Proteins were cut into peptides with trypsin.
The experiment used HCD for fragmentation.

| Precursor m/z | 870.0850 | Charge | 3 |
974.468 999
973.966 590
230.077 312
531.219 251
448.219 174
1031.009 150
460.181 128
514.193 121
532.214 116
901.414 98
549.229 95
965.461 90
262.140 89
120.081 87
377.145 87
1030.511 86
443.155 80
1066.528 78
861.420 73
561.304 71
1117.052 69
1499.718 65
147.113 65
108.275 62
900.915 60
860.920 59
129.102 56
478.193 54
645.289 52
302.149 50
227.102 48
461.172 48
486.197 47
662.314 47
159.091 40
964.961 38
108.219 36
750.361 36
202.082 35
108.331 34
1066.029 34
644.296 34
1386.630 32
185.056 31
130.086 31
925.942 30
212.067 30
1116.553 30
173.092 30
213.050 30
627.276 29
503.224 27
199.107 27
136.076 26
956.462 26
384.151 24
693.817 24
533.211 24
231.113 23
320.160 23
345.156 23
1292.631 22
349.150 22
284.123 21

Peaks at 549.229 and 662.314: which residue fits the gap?
The step is 113.085; leucine or isoleucine (L/I) has residue mass 113.084 and matches it.

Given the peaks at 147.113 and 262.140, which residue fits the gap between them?
The residue matching the gap of 115.027 is aspartate (D), residue mass 115.027.

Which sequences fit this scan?
DNFTAIPEGTNGVEERMSVIWDK
ID confidence: 0.99

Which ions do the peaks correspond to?
147.113 y1; 262.140 y2; 448.219 y3; 561.304 y4; 1292.631 y10; 860.920 y15++; 973.966 y17++; 1030.511 y18++; 1066.029 y19++; 1116.553 y20++; 230.077 b2; 377.145 b3; 478.193 b4; 549.229 b5; 662.314 b6; 129.102 y1-H2O; 130.086 y1-NH3; 861.420 y7-NH3; 964.961 y17-H2O++; 965.461 y17-NH3++; 212.067 b2-H2O; 213.050 b2-NH3; 460.181 b4-H2O; 461.172 b4-NH3; 531.219 b5-H2O; 645.289 b6-NH3; 202.082 a2; 349.150 a3; 173.092 int TA; 199.107 int PE-CO; 227.102 int PE; 284.123 int PEG; 302.149 int FTA-H2O; 320.160 int FTA; 120.081 imm(F); 159.091 imm(W); 974.468 y17++ isotope; 1031.009 y18++ isotope; 1066.528 y19++ isotope; 1117.052 y20++ isotope

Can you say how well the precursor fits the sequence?
A theoretical m/z of 870.0831 puts the error at +2.2 ppm.

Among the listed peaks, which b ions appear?
b2, b3, b4, b5 and b6.

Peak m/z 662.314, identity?
The signal at m/z 662.314 corresponds to b6, namely the first 6 residues (DNFTAI), charge 1+.

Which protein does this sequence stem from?
Dihydropyrimidinase-related protein 3 (DPYSL3, Q14195), residues 346 to 368.